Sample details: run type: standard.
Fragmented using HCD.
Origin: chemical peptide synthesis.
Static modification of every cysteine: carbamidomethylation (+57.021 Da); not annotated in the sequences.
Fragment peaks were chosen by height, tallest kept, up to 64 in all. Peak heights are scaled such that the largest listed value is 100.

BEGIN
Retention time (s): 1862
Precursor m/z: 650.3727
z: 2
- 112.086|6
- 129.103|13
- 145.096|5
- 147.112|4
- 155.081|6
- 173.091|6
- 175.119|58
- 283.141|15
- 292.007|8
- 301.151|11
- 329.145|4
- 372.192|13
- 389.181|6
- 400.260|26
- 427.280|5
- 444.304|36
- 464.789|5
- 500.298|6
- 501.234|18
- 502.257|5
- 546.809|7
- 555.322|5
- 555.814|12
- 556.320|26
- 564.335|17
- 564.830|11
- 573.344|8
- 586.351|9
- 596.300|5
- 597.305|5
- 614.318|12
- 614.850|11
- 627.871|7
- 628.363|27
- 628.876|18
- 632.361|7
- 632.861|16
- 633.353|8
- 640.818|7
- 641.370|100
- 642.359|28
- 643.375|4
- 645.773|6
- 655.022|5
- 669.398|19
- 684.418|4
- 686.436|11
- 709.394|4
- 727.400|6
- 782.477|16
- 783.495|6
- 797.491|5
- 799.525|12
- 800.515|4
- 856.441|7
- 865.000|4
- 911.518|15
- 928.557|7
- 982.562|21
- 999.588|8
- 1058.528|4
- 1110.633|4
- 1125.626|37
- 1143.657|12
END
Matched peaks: {"112.09": "imm R-NH3", "145.10": "a2+", "155.08": "b2-H2O+", "173.09": "b2+", "175.12": "y1+", "283.14": "b3-H2O+", "301.15": "b3+", "329.15": "internal-QAE", "372.19": "b4+", "400.26": "y6++", "427.28": "y3-NH3+", "444.30": "y3+", "464.79": "y7++", "500.30": "y8++", "501.23": "b5+", "555.32": "y9-H2O++", "555.81": "y9-NH3++", "556.32": "y4-NH3+", "564.34": "y9++", "573.34": "y4+", "596.30": "b6-H2O+", "614.32": "b6+", "614.85": "y10++", "641.37": "parent-H2O++", "669.40": "y5-NH3+", "686.44": "y5+", "709.39": "b7-H2O+", "727.40": "b7+", "782.48": "y6-NH3+", "799.53": "y6+", "856.44": "b8+", "911.52": "y7-NH3+", "928.56": "y7+", "982.56": "y8-NH3+", "999.59": "y8+", "1110.63": "y9-NH3+", "1125.63": "b10+"}
Interpretation: ATQAELLELRR
Confidence: very strong, 99%
Other possibilities: none found
Mods: none; Monoisotopic mass: 1298.7306 Da; Precursor error: +0.2 ppm; Matched intensity: 71%; Backbone bonds with an ion: 9 of 10; Residues the ladder does not order: L9-R10